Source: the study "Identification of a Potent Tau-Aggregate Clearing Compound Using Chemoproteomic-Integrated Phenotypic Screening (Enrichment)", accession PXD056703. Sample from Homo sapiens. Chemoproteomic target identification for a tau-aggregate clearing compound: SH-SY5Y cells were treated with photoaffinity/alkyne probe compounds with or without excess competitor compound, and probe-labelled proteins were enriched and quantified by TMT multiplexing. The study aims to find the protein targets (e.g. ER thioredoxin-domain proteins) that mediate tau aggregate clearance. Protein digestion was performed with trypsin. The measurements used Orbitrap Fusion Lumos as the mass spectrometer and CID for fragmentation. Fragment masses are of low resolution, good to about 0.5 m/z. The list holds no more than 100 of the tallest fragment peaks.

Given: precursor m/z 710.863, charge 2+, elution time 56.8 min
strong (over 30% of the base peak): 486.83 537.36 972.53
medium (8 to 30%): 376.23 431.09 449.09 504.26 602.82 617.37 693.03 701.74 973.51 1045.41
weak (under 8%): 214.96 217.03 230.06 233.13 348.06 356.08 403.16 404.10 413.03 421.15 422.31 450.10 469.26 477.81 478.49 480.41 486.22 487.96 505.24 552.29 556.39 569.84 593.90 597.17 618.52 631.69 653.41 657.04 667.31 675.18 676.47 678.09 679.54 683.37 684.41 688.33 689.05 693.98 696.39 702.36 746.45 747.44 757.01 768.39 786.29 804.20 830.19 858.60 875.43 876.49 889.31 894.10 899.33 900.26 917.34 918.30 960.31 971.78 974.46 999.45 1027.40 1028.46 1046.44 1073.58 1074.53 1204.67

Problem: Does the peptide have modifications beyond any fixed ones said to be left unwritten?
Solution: Yes, report a TMT 6/10/11-plex tag on K10.

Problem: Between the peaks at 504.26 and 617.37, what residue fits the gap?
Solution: The distance between the peaks is 113.11, which fits the residue mass of leucine or isoleucine (L/I), 113.08.

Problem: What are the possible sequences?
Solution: SEMTPEELQK(tmt) [99%]

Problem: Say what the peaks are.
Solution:
376.23	y1
504.26	y2
617.37	y3
746.45	y4
972.53	y6
486.83	y6 2+
1073.58	y7
537.36	y7 2+
602.82	y8 2+
217.03	b2
348.06	b3
449.09	b4
675.18	b6
804.20	b7
917.34	b8
1045.41	b9
477.81	y6-H2O 2+
593.90	y8-H2O 2+
431.09	b4-H2O
786.29	b7-H2O
899.33	b8-H2O
1027.40	b9-H2O
421.15	a4
701.74	parent-H2O 2+
450.10	b4 isotope
505.24	y2 isotope
618.52	y3 isotope
747.44	y4 isotope
900.26	b8-H2O isotope
918.30	b8 isotope
973.51	y6 isotope
1046.44	b9 isotope
1074.53	y7 isotope

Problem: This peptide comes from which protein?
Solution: Small nuclear ribonucleoprotein Sm D2 (SNRPD2, P62316), residues 9 to 18.

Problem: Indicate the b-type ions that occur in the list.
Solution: b2, b3, b4, b6, b7, b8 and b9.

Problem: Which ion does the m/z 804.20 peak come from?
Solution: m/z 804.20 = b7; the first 7 residues (SEMTPEE), charge 1+.

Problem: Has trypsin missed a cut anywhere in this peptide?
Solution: No, none.